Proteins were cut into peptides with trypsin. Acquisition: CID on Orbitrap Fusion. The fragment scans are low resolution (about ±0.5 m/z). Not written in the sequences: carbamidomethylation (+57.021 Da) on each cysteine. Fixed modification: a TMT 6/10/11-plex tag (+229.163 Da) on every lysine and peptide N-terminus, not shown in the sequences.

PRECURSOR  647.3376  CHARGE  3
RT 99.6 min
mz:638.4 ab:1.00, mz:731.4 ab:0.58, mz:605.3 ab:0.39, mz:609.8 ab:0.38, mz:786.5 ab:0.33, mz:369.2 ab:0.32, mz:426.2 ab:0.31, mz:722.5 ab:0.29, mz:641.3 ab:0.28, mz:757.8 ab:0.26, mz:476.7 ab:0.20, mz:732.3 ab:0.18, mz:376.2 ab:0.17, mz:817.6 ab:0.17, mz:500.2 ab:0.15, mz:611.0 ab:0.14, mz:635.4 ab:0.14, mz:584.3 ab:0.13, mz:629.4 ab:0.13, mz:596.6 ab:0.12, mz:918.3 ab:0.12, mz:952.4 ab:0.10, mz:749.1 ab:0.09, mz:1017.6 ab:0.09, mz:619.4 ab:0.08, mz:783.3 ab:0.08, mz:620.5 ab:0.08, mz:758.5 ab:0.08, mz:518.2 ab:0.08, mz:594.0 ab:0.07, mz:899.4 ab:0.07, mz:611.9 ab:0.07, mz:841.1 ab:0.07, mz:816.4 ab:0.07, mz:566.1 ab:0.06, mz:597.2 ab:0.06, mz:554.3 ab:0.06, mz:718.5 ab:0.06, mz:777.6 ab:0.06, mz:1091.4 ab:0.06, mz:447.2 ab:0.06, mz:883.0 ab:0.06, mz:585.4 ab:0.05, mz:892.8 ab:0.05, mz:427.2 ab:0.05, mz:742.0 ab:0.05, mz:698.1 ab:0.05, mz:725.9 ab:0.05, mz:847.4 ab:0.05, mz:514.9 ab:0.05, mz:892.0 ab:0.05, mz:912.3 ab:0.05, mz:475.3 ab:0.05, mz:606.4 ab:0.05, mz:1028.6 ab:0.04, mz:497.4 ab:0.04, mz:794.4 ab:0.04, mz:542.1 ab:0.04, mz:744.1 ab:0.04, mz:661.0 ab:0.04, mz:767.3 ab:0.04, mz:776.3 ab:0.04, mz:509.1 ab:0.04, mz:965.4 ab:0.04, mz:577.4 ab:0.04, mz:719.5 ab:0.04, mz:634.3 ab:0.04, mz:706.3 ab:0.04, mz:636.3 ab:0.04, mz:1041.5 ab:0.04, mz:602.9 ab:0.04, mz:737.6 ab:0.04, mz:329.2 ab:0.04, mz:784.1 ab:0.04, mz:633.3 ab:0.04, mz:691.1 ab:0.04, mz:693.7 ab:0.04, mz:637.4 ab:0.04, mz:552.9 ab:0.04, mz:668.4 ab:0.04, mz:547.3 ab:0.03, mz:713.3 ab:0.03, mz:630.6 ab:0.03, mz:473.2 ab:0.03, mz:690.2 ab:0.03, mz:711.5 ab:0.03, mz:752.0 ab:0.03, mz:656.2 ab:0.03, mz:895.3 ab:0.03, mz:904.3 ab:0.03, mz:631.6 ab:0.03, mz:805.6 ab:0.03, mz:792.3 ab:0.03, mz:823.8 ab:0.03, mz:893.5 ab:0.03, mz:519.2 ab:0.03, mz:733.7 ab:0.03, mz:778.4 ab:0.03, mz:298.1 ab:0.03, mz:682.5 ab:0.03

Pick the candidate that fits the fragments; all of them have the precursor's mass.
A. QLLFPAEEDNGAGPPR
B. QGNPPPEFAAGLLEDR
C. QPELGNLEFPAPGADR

Answer: A
Looking at matched b and y ions, we get 14 for A, 3 for B and 4 for C.

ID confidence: 0.99
Identified fragments: y3 369.2, y4 426.2, y5 497.4, y6 554.3, y7 668.4, y10 1041.5, y12++ 605.3, b3 584.3, b4 731.4, b6 899.4, b7 1028.6, b11++ 722.5, b12++ 757.8, b13++ 786.5, b12-H2O++ 749.1, y12-H2O++ or y12-NH3++ 596.6, prec-H2O+++ 641.3, y4 isotope 427.2, b3 isotope 585.4, b4 isotope 732.3